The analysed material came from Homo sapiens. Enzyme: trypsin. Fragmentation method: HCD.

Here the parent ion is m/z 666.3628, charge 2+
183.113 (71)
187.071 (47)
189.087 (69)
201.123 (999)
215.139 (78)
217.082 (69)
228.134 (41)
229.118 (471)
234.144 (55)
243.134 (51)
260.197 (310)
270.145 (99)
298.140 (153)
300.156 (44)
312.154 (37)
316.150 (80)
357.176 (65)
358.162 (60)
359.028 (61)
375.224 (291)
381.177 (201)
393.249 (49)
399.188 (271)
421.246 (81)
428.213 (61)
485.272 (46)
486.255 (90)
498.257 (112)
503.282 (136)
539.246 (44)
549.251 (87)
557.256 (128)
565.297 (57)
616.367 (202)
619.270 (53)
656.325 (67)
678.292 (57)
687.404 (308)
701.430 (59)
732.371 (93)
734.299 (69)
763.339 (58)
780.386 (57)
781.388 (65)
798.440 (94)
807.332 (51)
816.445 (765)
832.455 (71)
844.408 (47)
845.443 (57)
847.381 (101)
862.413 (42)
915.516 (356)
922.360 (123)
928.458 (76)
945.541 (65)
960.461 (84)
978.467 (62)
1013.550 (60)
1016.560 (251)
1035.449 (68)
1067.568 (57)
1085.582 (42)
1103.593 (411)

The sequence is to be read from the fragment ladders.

The neutral mass calculated from the precursor m/z 666.3628 and charge 2+ is 1330.711 Da.

y-ion ladder, read starting at the C-terminus, from H2O plus a proton (19.018):
y2 260.197: +241.179 = possibly K + L/I
y3 375.224: +115.027 = tentatively D
y4 503.282: +128.058 = Q
y5 616.367: +113.085 = L/I
y6 687.404: +71.037 = A
y7 816.445: +129.041 = E
y8 915.516: +99.071 = V
y9 1016.560: +101.044 = T
y10 1103.593: +87.033 = S
Last y ion to MH+: 228.13 = possibly D + L/I, or E + V

Series: b; read from: N-terminus; start: a proton (1.007):
b2 229.118: +228.111 = possibly D + L/I, or E + V, or M + P
b3 316.150: +87.032 = S

Reading, N- to C-terminus: (228.111 Da)STVEALQ(115.027 Da)(241.179 Da) (unresolved stretches are given as masses). Each L may be isoleucine.

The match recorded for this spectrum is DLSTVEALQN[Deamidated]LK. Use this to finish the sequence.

228.111: DL, 228.111 by calculation
115.027: N[Deamidated], 115.027 by calculation
241.179: LK, 241.179 by calculation
Total: 1330.698 Da calculated, 1330.711 Da from the precursor.

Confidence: 0.98
Labelled peaks:
mz,ion
260.197,y(2)
375.224,y(3)
503.282,y(4)
616.367,y(5)
687.404,y(6)
816.445,y(7)
915.516,y(8)
1016.560,y(9)
1103.593,y(10)
229.118,b(2)
316.150,b(3)
485.272,y(4)-H2O
486.255,y(4)-NH3
798.440,y(7)-H2O
1085.582,y(10)-H2O
298.140,b(3)-H2O
399.188,b(4)-H2O
498.257,b(5)-H2O
201.123,a(2)
189.087,internal ST
300.156,internal VEA
357.176,internal LQN[Deamidated]
428.213,internal ALQN[Deamidated]